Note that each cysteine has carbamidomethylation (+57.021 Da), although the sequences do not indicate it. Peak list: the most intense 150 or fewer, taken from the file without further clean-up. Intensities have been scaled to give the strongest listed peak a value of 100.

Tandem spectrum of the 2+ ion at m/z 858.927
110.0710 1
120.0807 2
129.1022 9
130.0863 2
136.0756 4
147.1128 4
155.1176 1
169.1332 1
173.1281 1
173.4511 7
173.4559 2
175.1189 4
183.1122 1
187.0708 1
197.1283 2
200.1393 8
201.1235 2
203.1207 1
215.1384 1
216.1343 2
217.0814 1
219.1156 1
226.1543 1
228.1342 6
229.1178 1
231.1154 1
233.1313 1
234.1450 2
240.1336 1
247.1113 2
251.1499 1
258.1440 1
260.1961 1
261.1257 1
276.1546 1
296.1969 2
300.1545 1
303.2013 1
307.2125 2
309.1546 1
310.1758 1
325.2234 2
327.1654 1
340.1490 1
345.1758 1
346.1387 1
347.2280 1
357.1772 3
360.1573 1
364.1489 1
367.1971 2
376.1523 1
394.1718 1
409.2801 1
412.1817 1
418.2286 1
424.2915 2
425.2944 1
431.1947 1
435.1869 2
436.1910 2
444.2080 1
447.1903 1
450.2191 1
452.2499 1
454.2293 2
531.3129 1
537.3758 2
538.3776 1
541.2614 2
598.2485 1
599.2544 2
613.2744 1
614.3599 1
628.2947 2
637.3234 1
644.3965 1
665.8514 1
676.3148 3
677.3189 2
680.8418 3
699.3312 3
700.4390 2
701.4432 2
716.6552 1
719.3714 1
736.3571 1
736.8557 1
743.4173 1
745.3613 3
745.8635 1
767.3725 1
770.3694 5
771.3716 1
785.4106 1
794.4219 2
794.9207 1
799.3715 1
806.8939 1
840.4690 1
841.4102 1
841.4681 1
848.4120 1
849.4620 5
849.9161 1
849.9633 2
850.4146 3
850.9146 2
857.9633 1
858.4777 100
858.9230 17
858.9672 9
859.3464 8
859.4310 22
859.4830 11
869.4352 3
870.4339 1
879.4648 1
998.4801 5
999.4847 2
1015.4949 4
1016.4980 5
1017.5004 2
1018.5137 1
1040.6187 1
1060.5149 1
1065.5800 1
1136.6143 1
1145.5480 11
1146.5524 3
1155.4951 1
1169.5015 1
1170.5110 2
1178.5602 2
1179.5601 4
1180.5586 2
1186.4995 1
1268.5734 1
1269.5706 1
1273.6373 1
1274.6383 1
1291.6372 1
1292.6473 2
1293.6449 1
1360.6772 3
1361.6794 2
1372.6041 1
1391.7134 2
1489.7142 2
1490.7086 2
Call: NIESKFEVAASSSGYK
Confidence: high
Mods: none; Monoisotopic mass: 1715.8366 Da; Backbone bonds with an ion: 14 of 15; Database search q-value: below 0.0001; From protein: D-3-phosphoglycerate dehydrogenase (serA, A0AA86DXH8); Protein positions: 398-413; Organism: Sulfurospirillum multivorans; Precursor neutral mass: 1715.839 Da; Order not shown by the fragments: N1-I2
Identified fragments: precursor++ 13C = 859.4310, precursor++ = 858.9230, y(11) = 1145.5480, y(1)-H2O = 129.1022, a(2) = 200.1393, b(2) = 228.1342, y(8) = 770.3694, y(10) = 998.4801, y(1) = 147.1128, Y immonium = 136.0756, y(9) = 869.4352, precursor-NH3++ = 850.4146, y(11) 13C = 1146.5524, b(3) = 357.1772, y(7) = 699.3312, y(13) = 1360.6772, y(14)++ = 745.3613, y(13)++ = 680.8418, y(6) = 628.2947, y(1)-NH3 = 130.0863, precursor-NH3++ 13C = 850.9146, y(10) 13C = 999.4847, y(14) 13C = 1490.7086, y(4) = 454.2293, F immonium = 120.0807, y(3) = 367.1971, y(5) = 541.2614, y(13) 13C = 1361.6794, y(14) = 1489.7142, y(2) = 310.1758, b(4) = 444.2080, b(6) = 719.3714, y(8) 13C = 771.3716, precursor-H2O++ = 849.9161, y(12) = 1273.6373, y(14)-H2O++ = 736.3571, internal EVA = 300.1545, b(7) = 848.4120, internal ESK = 345.1758, y(12)++ = 637.3234, internal ESK-H2O = 327.1654, b(3)-NH3 = 340.1490, y(14)++ 13C = 745.8635, y(9) 13C = 870.4339, y(14)-H2O++ 13C = 736.8557, y(12) 13C = 1274.6383
Probable co-eluting peptide: KPVVIYPELPESSEK/2 at m/z 857.97, with b(2) = 226.1543, y(2) = 276.1546, b(3) = 325.2234, b(4) = 424.2915, y(4) = 450.2191, b(5) = 537.3758, y(6) = 676.3148, b(6) = 700.4390, y(9) = 1015.4949, y(10) = 1178.5602, y(11) = 1291.6372

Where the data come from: The study covers Sulfurospirillum multivorans and Sulfurospirillum cavolei NBRC 109482. Experimental condition: material: cells; extract: crude extract, short SDS gel cleanup. The protease used was trypsin. MS2 spectra: HCD, acquired on Orbitrap Fusion.